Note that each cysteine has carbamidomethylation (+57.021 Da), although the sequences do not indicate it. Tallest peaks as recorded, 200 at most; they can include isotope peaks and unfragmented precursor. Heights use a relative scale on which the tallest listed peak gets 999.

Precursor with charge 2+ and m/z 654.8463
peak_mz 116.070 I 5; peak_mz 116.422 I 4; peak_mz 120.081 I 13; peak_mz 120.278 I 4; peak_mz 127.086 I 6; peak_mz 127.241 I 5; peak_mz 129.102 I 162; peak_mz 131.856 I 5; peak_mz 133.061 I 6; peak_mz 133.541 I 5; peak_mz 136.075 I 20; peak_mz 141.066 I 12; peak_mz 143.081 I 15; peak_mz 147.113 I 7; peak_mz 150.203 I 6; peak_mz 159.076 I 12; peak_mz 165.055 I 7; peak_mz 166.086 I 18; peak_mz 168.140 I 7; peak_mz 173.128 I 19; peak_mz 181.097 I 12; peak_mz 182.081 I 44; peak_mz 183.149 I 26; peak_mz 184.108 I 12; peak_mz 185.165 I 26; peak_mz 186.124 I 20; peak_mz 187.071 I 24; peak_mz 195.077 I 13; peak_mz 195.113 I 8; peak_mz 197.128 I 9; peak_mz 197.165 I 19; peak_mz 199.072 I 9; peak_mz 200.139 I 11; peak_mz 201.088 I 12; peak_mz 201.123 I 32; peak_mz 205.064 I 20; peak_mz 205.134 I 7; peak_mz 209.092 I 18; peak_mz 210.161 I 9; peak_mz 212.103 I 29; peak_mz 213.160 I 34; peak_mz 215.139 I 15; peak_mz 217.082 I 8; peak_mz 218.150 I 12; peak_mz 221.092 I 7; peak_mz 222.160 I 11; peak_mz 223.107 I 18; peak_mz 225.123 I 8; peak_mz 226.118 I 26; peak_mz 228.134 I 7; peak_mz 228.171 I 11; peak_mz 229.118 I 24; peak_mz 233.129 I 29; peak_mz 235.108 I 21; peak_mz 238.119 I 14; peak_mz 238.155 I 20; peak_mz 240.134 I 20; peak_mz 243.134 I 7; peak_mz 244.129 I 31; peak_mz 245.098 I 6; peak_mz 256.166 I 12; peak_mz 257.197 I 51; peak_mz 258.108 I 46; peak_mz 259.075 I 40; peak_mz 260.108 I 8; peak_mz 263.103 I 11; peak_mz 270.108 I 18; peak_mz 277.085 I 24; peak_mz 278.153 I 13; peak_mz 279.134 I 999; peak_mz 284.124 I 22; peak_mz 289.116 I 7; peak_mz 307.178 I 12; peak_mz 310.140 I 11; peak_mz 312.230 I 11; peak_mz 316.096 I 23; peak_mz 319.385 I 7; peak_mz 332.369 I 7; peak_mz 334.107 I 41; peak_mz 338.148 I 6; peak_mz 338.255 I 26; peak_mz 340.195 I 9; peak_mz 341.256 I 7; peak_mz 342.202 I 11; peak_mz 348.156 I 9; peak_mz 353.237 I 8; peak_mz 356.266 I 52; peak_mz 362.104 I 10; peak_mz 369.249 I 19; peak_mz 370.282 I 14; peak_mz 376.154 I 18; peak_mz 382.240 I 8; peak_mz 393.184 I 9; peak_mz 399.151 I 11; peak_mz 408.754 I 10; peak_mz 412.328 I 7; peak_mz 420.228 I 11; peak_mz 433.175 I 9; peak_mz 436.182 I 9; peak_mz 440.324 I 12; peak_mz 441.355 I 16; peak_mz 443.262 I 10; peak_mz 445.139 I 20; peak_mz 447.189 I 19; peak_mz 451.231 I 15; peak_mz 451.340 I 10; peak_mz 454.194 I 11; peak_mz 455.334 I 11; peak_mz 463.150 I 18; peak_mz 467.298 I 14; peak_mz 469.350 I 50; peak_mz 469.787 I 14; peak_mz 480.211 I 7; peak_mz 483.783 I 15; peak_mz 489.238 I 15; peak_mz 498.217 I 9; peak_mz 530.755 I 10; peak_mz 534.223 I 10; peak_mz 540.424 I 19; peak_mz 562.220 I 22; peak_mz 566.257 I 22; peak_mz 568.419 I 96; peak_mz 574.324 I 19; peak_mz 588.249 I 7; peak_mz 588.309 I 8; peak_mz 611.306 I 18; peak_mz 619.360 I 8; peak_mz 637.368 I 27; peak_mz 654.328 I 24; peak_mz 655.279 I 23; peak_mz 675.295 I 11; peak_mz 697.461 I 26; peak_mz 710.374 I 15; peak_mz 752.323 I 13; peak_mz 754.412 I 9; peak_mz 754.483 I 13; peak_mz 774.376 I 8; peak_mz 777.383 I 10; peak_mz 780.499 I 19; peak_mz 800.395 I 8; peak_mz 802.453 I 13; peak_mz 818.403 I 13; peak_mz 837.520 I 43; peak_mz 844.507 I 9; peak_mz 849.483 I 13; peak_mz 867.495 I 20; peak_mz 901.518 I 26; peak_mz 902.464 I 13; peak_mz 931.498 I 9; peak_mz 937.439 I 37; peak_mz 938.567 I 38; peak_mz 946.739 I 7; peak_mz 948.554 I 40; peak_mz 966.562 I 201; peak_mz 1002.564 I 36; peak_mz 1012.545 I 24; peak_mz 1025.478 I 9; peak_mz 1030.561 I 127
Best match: KKVLVEM[Oxidation]GEPY
Estimated confidence: 99%
Modifications: oxidation on M7
Chemical formula: C59H97N13O18S
Monoisotopic mass: 1307.6795 Da
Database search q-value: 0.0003
Protein: alanine transaminase (C32F10.8, O01685)
Residues: 299-309
Neutral mass: 1307.678 Da
Order not fixed by the main ion series: M7-G8
Identified fragments: 136.08 immonium Y; 159.08 int. GE-CO; 182.08 y1; 185.17 int. VL-CO; 187.07 int. GE; 201.12 int. VE-CO; 205.06 int. M[Oxidation]G; 213.16 int. VL; 228.17 int. KV; 229.12 int. VE; 257.20 b2; 259.08 int. EM[Oxidation]-H2O; 277.09 int. EM[Oxidation]; 279.13 y2; 284.12 int. GEP; 312.23 int. VLV; 316.10 int. EM[Oxidation]G-H2O; 334.11 int. EM[Oxidation]G; 338.26 b3-H2O; 341.26 int. KVL; 342.20 int. LVE; 356.27 b3; 376.15 int. VEM[Oxidation]; 433.18 int. VEM[Oxidation]G; 440.32 int. KVLV; 441.36 a4; 447.19 y4-H2O; 451.34 b4-H2O; 463.15 int. EM[Oxidation]GE; 469.35 b4; 489.24 int. LVEM[Oxidation]; 540.42 a5; 568.42 b5; 697.46 b6; 780.50 b7-CH4SO; 837.52 b8-CH4SO; 901.52 b8; 966.56 b9-CH4SO; 1002.56 a9; 1012.55 b9-H2O; 1030.56 b9

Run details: Biological source: Caenorhabditis elegans. The sample: strain: syp-4::ha(ie29); gfp::cosa-1(meIs8); genotype: HA-tagged SYP-4, GFP-tagged COSA-1; material: meiotic nuclei from germline; time: young adult (48 hours after L1); medium: peptone-enriched nematode growth medium with E. coli OP50; treatment: bait: anti-HA antibody (SYP-4::HA); extract: anti-HA immunoprecipitation, in-gel digestion. Enzymatic digestion was performed using chymotrypsin.